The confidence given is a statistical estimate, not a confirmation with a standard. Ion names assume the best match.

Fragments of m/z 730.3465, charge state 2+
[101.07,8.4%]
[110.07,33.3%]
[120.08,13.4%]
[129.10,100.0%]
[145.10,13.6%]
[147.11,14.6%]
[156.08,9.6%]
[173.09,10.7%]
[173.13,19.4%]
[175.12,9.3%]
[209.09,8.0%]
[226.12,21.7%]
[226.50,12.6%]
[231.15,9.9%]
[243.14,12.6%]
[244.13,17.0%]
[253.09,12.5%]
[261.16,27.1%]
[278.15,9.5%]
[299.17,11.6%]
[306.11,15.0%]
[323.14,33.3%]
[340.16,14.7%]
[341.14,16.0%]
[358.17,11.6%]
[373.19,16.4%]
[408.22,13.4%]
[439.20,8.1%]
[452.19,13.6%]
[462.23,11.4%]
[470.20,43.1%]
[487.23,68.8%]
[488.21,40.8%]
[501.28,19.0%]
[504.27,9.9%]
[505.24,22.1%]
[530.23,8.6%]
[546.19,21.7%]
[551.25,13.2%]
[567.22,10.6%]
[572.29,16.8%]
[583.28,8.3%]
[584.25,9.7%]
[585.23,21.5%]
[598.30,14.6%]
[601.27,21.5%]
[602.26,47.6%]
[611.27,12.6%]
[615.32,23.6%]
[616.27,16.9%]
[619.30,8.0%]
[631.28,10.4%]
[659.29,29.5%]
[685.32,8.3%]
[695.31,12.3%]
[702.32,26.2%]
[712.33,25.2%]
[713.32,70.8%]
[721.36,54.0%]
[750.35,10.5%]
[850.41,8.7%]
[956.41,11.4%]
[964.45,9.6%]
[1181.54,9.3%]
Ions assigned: 147.11 -> y1, 261.16 -> y2, 504.27 -> y5, 619.30 -> y6, 750.35 -> y7, 964.45 -> y9, 551.25 -> y10 2+, 611.27 -> b6, 956.41 -> b9, 129.10 -> y1-H2O, 243.14 -> y2-H2O, 244.13 -> y2-NH3, 1181.54 -> b12-H2O, 173.13 -> a2, 583.28 -> a6, 110.07 -> imm. H
Putative peptide: TVGTHDVMDGSVNK
ID confidence: 99%
Modified residues: none | Chemical formula: C59H98N18O23S | Theoretical neutral mass: 1458.6773 Da | Mass error: +0.8 ppm | Intensity explained: 25% | Cleavages seen: 8 of 13 | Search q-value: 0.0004 | Protein: ATP-dependent RNA helicase HCA4 (HCA4, P20448) | Measured neutral mass: 1458.678 Da

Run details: The sample is from Saccharomyces cerevisiae. Protein cleavage by trypsin. The spectra were recorded on Orbitrap Exploris 480.